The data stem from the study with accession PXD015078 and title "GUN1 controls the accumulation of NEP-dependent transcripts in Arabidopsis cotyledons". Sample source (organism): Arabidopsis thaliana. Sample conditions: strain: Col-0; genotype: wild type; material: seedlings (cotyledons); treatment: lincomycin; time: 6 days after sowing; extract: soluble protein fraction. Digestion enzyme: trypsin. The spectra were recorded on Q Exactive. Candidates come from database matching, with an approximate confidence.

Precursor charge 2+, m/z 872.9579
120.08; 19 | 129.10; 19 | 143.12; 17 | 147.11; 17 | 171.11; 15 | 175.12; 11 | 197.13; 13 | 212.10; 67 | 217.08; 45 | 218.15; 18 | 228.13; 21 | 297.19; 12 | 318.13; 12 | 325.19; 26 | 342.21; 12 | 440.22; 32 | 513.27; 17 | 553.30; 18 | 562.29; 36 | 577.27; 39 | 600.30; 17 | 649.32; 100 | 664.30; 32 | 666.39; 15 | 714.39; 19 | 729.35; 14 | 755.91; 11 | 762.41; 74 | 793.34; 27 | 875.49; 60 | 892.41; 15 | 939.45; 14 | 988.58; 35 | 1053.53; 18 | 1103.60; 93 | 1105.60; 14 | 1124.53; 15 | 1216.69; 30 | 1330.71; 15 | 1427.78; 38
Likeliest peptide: TDTPNIDLLISGGTEAK, firm, 99%
Modifications: none | Calculated monoisotopic mass: 1743.8891 Da | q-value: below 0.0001 | Stretches of unproven order: T1-D2, P4-N5, G12-E15
Marked peaks:
120.08; 19 "?" | 129.10; 19 "y1-18" | 143.12; 17 "?" | 147.11; 17 "y1" | 171.11; 15 "?" | 175.12; 11 "?" | 197.13; 13 "?" | 212.10; 67 "int PN" | 217.08; 45 "b2" | 218.15; 18 "y2" | 228.13; 21 "int NI" | 297.19; 12 "?" | 318.13; 12 "b3" | 325.19; 26 "int PNI" | 342.21; 12 "int IDL" | 440.22; 32 "int PNID" | 513.27; 17 "?" | 553.30; 18 "int PNIDL" | 562.29; 36 "y6" | 577.27; 39 "?" | 600.30; 17 "?" | 649.32; 100 "y7" | 664.30; 32 "?" | 666.39; 15 "int PNIDLL" | 714.39; 19 "y14^2" | 729.35; 14 "?" | 755.91; 11 "y15-18^2" | 762.41; 74 "y8" | 793.34; 27 "?" | 875.49; 60 "y9" | 892.41; 15 "?" | 939.45; 14 "?" | 988.58; 35 "y10" | 1053.53; 18 "?" | 1103.60; 93 "y11" | 1105.60; 14 "?" | 1124.53; 15 "?" | 1216.69; 30 "y12" | 1330.71; 15 "?" | 1427.78; 38 "y14"